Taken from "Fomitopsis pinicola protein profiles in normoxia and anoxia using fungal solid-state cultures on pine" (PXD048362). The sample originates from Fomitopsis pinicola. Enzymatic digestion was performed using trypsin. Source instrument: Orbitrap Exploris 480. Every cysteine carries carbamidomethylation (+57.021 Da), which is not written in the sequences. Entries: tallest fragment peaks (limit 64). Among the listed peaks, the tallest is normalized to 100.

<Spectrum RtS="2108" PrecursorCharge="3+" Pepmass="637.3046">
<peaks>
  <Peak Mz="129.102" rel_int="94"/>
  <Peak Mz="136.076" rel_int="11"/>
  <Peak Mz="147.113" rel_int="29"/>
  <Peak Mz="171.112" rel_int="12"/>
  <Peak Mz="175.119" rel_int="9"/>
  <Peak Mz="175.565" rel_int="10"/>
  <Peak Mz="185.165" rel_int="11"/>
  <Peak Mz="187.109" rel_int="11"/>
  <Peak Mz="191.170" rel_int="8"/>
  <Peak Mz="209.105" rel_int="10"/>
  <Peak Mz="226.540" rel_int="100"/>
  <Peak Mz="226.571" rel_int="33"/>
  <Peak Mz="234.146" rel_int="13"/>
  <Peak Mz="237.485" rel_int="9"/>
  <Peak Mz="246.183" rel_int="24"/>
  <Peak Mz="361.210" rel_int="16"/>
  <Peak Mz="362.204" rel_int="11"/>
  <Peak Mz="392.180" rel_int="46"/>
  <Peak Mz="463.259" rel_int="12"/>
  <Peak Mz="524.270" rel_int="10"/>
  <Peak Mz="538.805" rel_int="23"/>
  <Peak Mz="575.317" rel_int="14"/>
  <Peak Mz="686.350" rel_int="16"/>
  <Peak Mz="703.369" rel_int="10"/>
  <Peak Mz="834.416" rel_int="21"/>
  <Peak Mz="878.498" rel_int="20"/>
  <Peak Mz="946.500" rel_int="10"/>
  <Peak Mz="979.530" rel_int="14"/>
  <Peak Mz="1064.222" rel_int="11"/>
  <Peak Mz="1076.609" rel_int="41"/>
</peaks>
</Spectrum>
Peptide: VSM(+15.99)KEVEEQMQNVQSK, probable, 90%
Molecular formula: C77H132N22O30S2 | Mass error: -0.1 ppm | Share of listed intensity explained: 33% | Protein match: Tubulin beta chain (FOMPIDRAFT_1025416, S8DUQ8) | Protein positions: 321-336 | Observed mass: 1908.892 Da | Order not fixed by the main ion series: V1-S2, M3-Q9, N12-V13
Annotation:
mz,ion
129.102,y1-H2O
147.113,y1
187.109,b2
234.146,y2
362.204,y3
575.317,y5
686.350,y6-NH3
703.369,y6
834.416,y7